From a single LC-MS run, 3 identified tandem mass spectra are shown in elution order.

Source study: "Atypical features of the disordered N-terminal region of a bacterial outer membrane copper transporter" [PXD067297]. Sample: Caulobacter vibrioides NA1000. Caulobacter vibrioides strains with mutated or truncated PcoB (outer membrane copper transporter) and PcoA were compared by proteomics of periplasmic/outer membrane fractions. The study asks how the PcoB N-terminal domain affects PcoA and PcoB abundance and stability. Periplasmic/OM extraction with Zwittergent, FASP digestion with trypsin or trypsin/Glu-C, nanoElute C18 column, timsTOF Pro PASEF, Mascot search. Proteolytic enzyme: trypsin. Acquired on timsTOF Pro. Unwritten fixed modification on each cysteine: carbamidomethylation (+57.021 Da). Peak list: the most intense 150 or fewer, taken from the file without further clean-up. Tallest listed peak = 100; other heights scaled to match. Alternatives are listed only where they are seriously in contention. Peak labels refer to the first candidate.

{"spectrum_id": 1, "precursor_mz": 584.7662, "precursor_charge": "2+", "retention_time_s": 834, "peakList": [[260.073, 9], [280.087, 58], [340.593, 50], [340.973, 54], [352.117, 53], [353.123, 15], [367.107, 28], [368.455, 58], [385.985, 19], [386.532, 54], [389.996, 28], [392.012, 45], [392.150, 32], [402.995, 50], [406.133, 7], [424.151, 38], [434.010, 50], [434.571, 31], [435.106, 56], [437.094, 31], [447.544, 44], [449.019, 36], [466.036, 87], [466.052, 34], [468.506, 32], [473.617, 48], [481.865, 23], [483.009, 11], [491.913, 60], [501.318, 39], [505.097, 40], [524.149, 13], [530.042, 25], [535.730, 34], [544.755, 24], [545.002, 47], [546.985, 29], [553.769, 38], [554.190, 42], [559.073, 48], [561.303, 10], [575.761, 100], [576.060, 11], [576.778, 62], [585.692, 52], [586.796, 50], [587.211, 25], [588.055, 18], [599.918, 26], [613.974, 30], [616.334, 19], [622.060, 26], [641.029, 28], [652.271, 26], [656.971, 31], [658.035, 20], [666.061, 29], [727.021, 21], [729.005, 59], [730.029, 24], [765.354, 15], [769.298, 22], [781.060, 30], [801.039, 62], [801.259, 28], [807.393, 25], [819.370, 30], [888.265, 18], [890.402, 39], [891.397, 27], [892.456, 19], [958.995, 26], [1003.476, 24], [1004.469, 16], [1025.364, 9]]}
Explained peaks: y4 at 501.318, y5 at 616.334, y7 at 892.456, b3 at 424.151, prec-H2O^2 at 575.761
Suggested sequence: EM(ox)FEDPTRK (very likely)
PTMs: oxidation on M2; Error: -4.4 ppm; Protein match: Citrate synthase (CCNA_01983, A0A0H3C985)

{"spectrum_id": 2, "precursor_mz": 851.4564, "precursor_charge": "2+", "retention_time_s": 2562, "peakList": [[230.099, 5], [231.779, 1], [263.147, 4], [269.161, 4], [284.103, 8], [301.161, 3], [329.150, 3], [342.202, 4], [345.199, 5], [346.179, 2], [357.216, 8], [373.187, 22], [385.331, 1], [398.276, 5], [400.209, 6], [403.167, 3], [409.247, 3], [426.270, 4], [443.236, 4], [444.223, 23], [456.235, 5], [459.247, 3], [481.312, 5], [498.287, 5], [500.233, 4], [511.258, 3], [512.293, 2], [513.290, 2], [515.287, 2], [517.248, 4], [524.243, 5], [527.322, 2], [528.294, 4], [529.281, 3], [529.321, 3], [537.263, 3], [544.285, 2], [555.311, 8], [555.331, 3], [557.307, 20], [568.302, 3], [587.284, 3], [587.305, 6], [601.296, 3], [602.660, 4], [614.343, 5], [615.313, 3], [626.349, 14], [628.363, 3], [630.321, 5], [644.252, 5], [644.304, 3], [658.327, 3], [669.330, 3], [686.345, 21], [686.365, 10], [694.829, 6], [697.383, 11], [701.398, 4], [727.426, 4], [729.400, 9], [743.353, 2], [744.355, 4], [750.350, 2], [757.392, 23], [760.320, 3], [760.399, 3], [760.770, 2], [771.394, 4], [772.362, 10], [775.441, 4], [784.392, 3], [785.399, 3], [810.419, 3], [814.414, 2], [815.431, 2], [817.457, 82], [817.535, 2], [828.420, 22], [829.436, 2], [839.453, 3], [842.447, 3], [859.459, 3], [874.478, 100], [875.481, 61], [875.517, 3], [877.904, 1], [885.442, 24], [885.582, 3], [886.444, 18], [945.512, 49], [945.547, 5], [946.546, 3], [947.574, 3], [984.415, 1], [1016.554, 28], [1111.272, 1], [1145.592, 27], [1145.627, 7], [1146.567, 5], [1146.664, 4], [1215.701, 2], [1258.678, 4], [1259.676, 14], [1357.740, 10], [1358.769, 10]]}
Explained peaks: y7 at 817.457, y8 at 874.478, y9 at 945.512, y10 at 1016.554, y11 at 1145.592, y12 at 1258.678, y13 at 1357.740, b5 at 444.223, b6 at 557.307, b7 at 686.345, b8 at 757.392, b9 at 828.420, b10 at 885.442, y15-H2O^2 at 771.394, b9-H2O at 810.419, prec-H2O^2 at 842.447, internal-VLE at 342.202, internal-AAMV at 373.187, internal-PPLT at 409.247, y8+i at 875.481, b10+i at 886.444
Suggested sequence: AAAMVLEAAGPPLTYAR (very likely)
PTMs: none; Error: +3.7 ppm; Protein match: ATP-grasp domain protein (CCNA_03848, A0A0H3CDC5)

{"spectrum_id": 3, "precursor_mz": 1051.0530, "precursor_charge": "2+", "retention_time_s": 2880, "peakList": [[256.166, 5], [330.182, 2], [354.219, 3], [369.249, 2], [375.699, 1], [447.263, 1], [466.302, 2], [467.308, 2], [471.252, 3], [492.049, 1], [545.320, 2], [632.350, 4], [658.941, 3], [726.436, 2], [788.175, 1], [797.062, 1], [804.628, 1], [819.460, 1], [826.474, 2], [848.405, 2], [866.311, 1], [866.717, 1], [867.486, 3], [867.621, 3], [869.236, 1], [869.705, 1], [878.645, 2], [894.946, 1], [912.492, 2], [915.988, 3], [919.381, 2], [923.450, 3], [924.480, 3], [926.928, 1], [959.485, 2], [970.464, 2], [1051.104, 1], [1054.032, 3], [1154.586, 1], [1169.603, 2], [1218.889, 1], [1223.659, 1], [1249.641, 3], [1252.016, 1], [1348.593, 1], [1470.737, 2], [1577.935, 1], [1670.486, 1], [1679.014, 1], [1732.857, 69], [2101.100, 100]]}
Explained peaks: y17 at 1732.857, b3 at 256.166, b4 at 369.249, b5 at 466.302, b12 at 1154.586, prec at 2101.100
Suggested sequence: LAALPPYQGGGEMIASVALDK (very likely)
PTMs: none; Error: -0.5 ppm; Protein match: Cysteine desulfurase (CCNA_01936, A0A0H3CAQ0)